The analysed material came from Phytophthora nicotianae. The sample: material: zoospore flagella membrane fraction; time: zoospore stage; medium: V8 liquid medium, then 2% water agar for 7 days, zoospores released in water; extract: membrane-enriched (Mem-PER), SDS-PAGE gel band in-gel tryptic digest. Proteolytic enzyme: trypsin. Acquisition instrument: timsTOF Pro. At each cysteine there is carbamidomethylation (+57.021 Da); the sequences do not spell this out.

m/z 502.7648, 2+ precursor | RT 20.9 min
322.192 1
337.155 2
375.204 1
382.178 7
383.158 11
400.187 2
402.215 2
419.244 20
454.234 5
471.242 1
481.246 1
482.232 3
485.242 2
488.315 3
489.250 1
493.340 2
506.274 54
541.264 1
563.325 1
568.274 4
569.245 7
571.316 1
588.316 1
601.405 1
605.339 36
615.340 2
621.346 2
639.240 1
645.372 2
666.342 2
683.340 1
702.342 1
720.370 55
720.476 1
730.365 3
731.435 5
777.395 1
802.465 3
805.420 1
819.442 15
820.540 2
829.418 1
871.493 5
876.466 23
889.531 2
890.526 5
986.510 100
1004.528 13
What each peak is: y(2) at 322.192, y(3) at 419.244, y(4) at 506.274, y(5) at 605.339, y(6) at 720.370, y(7) at 819.442, y(8) at 876.466, b(4) at 400.187, b(7) at 683.340, y(3)-NH3 at 402.215, y(4)-NH3 at 489.250, y(5)-NH3 at 588.316, b(4)-H2O at 382.178, b(4)-NH3 at 383.158, b(5)-H2O at 481.246, b(5)-NH3 at 482.232, b(6)-H2O at 568.274, parent at 1004.528
Suggested sequence: QGVDVSPFR
Chance of being right: 0.99
Elemental formula: C44H69N13O14; Theoretical neutral mass: 1003.5087 Da; Precursor error: +6.3 ppm; Share of listed intensity explained: 60%; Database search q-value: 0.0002; Order taken from the database: F8-R9